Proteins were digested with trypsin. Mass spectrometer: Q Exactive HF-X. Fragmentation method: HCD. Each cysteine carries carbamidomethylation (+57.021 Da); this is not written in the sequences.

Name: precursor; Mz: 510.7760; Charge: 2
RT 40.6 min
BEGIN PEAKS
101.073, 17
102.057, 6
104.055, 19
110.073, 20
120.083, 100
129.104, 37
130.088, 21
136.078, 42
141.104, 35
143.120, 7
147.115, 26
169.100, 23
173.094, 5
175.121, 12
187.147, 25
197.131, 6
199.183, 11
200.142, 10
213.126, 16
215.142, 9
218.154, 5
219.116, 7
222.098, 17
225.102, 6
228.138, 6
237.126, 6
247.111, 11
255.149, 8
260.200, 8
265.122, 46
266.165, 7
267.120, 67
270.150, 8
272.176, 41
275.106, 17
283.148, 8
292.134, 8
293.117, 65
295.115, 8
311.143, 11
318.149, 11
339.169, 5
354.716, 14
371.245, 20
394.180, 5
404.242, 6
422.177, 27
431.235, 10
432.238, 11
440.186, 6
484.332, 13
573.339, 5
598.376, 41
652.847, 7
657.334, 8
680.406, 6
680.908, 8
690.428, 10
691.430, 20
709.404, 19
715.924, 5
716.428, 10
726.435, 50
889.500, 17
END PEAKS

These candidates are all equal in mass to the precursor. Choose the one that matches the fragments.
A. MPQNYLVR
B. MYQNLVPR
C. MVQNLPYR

The peptide is MYQNLVPR (B). How many b and y ions match? 2 for A, 8 for B and 2 for C.

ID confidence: 0.99
Peak assignments: 101.073 immonium Q, 104.055 immonium M, 136.078 immonium Y, 175.121 y1, 255.149 y2-NH3, 267.120 a2, 272.176 y2, 295.115 b2, 371.245 y3, 484.332 y4, 598.376 y5, 709.404 y6-NH3, 726.435 y6, 889.500 y7